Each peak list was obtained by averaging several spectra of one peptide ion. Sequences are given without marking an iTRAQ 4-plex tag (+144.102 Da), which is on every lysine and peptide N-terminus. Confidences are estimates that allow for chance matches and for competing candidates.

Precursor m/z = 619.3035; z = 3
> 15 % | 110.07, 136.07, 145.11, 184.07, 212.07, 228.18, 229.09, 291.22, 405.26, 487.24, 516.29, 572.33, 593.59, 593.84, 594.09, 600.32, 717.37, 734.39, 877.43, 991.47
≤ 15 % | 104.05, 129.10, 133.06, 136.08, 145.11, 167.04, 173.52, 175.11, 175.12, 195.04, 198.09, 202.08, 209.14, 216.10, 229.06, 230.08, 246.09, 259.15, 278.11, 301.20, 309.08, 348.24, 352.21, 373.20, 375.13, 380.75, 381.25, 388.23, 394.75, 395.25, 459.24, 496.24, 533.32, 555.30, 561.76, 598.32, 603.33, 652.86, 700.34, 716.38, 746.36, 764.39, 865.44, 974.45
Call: NNNLYNNMNSQNK - confident, 99%
Mods: only the fixed ones; Monoisotopic mass: 1854.8886 Da; Bond coverage: 10 of 12
Identified fragments:
291.22,y1
405.26,y2
533.32,y3
734.39,y5
865.44,y6
259.15,b1
373.20,b2
487.24,b3
600.32,b4
877.43,b6
991.47,b7
388.23,y2-NH3
516.29,y3-NH3
603.33,y4-NH3
717.37,y5-NH3
746.36,b5-NH3
974.45,b7-NH3
459.24,a3
572.33,a4
184.07,int NS-H2O
198.09,int SQ-H2O
202.08,int NS
216.10,int SQ
229.09,int NN
246.09,int NM
278.11,int YN
104.05,immonium M
136.07,immonium Y
145.11,intact tag

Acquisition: Source species: Plasmodium falciparum. Fragmentation technique: HCD.